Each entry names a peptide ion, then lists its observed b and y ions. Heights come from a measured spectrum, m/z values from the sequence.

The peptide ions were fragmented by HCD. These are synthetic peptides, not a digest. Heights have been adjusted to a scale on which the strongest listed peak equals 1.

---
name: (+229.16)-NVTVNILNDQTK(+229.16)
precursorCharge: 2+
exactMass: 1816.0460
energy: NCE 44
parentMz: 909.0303
mass_to_charge: [344.213,376.276,443.282,477.323,544.329,605.382,643.398,720.409,757.441,834.452,870.525,947.536]
RelativeIntensity: [1.00,0.33,0.52,0.22,0.57,0.23,0.26,0.11,0.63,0.09,0.15,0.12]
ion: ["b1","y1","b2","y2","b3","y3","b4","y4","b5","y5","b6","y6"]

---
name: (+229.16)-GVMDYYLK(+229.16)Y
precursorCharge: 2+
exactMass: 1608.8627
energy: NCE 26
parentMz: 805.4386
mass_to_charge: [287.192,386.260,517.301,539.339,632.328,652.423,714.902,795.391,815.486,958.454,978.550,1071.538,1093.577,1224.617,1323.686]
RelativeIntensity: [0.11,0.26,0.15,0.26,1.00,0.13,0.93,0.17,0.17,0.15,0.61,0.14,0.08,0.15,0.04]
ion: ["b1","b2","b3","y2","b4","y3","b8 2+","b5","y4","b6","y5","b7","y6","y7","y8"]

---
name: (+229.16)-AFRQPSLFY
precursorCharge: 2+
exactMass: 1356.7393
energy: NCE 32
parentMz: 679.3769
mass_to_charge: [182.081,301.207,329.150,366.721,415.248,448.276,458.764,515.306,588.840,604.377,626.318,732.435,754.377,910.478,916.520,1029.604,1057.547,1176.673]
RelativeIntensity: [0.15,0.13,0.45,0.19,0.03,0.05,0.34,0.67,1.00,0.18,0.13,0.11,0.05,0.08,0.12,0.32,0.21,0.07]
ion: ["y1","b1","y2","b4 2+","b5 2+","b2","b6 2+","b7 2+","b8 2+","b3","y5","b4","y6","y7","b6","b7","y8","b8"]

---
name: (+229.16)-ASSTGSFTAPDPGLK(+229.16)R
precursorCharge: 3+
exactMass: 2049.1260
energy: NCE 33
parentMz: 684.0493
mass_to_charge: [175.119,301.207,388.239,400.271,475.271,576.319,633.341,720.373,799.535,867.441,968.489,1011.615,1039.526,1251.605]
RelativeIntensity: [0.12,0.06,0.05,1.00,0.03,0.04,0.06,0.13,0.21,0.07,0.06,0.03,0.05,0.09]
ion: ["y1","b1","b2","y5 2+","b3","b4","b5","b6","y5","b7","b8","y7","b9","b11"]

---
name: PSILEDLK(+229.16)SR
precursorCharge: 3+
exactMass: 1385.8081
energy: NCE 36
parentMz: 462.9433
mass_to_charge: [175.119,185.092,262.151,298.176,310.208,366.750,424.264,488.785,545.327,601.869,619.409,645.385,732.493,847.520,976.562,1089.646]
RelativeIntensity: [0.09,0.18,0.02,0.03,0.01,0.32,0.13,0.17,0.49,0.37,0.01,1.00,0.03,0.03,0.06,0.05]
ion: ["y1","b2","y2","b3","y3 2+","y4 2+","y5 2+","y6 2+","y7 2+","y8 2+","y3","y9 2+","y4","y5","y6","y7"]

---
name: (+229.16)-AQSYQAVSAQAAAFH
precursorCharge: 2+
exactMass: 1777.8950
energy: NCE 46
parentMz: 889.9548
mass_to_charge: [156.077,301.207,303.145,358.180,374.182,429.266,516.298,679.361,807.420,878.457,977.525,1064.557]
RelativeIntensity: [1.00,0.21,0.11,0.02,0.02,0.23,0.29,0.18,0.26,0.19,0.05,0.02]
ion: ["y1","b1","y2","y7 2+","y3","b2","b3","b4","b5","b6","b7","b8"]